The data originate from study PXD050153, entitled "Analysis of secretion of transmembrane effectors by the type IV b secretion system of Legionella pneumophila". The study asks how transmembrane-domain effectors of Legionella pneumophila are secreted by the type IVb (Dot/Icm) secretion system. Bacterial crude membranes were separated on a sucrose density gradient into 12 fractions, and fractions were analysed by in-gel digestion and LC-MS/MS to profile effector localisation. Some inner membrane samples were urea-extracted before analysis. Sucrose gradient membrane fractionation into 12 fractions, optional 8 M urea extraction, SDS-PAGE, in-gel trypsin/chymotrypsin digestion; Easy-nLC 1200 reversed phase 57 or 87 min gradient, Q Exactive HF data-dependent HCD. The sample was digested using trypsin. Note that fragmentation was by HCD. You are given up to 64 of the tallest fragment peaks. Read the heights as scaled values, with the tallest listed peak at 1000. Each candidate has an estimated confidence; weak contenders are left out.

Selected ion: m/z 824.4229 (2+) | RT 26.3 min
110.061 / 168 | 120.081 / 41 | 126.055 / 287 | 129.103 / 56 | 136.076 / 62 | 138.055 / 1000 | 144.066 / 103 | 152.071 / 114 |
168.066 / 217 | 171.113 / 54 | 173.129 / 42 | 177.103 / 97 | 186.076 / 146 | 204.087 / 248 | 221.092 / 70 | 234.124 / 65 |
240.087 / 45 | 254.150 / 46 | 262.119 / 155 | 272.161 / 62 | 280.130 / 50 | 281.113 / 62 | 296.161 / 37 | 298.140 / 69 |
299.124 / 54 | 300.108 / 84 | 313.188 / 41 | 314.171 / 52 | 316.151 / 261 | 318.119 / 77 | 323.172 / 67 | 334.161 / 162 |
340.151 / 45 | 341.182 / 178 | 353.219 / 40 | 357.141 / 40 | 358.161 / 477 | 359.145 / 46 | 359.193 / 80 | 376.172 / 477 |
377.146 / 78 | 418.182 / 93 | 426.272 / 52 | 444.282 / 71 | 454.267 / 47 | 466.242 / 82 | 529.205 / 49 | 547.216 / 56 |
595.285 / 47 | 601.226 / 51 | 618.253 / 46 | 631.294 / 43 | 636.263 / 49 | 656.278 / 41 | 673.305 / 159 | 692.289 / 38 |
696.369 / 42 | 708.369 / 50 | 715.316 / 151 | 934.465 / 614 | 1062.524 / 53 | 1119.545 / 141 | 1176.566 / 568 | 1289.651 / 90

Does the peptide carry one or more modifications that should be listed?
No modification to report.

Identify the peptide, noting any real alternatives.
IGTSIGGQPELEAGYR (firm)

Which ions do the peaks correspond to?
934.465 y8
1176.566 y11
341.182 b4-H2O
1119.545 y10
1289.651 y12
466.242 y4
359.193 b4
136.076 Imm-Y
272.161 b3
171.113 b2
1062.524 y9
314.171 internal LEA
708.369 y6
595.285 y5
454.267 b5-H2O
254.150 b3-H2O
696.369 b8-H2O
296.161 internal LEA-H2O

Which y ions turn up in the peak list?
y4, y5, y6, y8, y9, y10, y11 and y12.

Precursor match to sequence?
The calculated m/z equals 824.4205; accordingly, the error equals +2.9 ppm.